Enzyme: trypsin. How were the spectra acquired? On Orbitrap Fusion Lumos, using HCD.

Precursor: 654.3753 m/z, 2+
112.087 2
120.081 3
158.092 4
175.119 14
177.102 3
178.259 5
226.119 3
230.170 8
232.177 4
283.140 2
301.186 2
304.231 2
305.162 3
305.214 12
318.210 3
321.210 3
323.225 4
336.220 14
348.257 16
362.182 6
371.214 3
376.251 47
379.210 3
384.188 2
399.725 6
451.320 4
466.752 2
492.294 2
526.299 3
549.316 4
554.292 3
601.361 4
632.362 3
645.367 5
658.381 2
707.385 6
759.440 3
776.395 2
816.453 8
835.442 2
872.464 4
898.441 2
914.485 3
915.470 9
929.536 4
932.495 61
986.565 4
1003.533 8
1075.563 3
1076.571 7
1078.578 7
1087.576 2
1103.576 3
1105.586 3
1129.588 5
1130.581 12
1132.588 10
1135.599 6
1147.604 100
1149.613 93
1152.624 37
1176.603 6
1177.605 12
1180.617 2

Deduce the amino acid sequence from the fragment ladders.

Precursor: m/z 654.3753; charge: 2+; neutral mass: 1306.736 Da.

Start at 19.018 (water plus a proton) and follow the y series from the C-terminus:
y1 175.119: +156.101 = R
y3 379.210: +204.091 = possibly F + G
y4 492.294: +113.084 = L/I
y5 549.316: +57.022 = G
y7 707.385: +158.069 = possibly A + S, or G + T
y8 835.442: +128.057 = Q
y9 932.495: +97.053 = P
MH+ exceeds the last y ion by 375.25, corresponding to A with the terminal +304.21

The b ladder begins at 1.007 (a proton) and is read from the N-terminus:
b1 376.251: +375.244 = A with the terminal +304.21
b3 601.361: +225.110 = possibly P + Q
b4 658.381: +57.020 = G
b5 759.440: +101.059 = T
b6 816.453: +57.013 = G
b7 929.536: +113.083 = L/I
b8 986.565: +57.029 = G
The whole peptide (MH+ - H2O) lies 303.17 above the last b ion, matching possibly F + R

Given the precursor mass, the b ion at 986.565 and the y ion at 175.119 break bonds that are 147.07 apart: F

Result: [+304.2071]-APQGTGLGFR, 1306.732 Da (calculated). These steps cannot tell L from I.

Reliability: very high, 99%
Marked peaks: imm. R-NH3 = 112.087 | imm. F = 120.081 | y1-NH3 = 158.092 | y1 = 175.119 | int(PQG) = 283.140 | y2-NH3 = 305.162 | whole tag = 305.214 | a1 = 348.257 | y3-NH3 = 362.182 | b1 = 376.251 | y3 = 379.210 | int(PQGT) = 384.188 | y9++ = 466.752 | y4 = 492.294 | y5 = 549.316 | int(PQGTGL) = 554.292 | b3 = 601.361 | p-H2O++ = 645.367 | b4 = 658.381 | y7 = 707.385 | b5 = 759.440 | b6 = 816.453 | y8 = 835.442 | y9-H2O = 914.485 | y9-NH3 = 915.470 | b7 = 929.536 | y9 = 932.495 | b8 = 986.565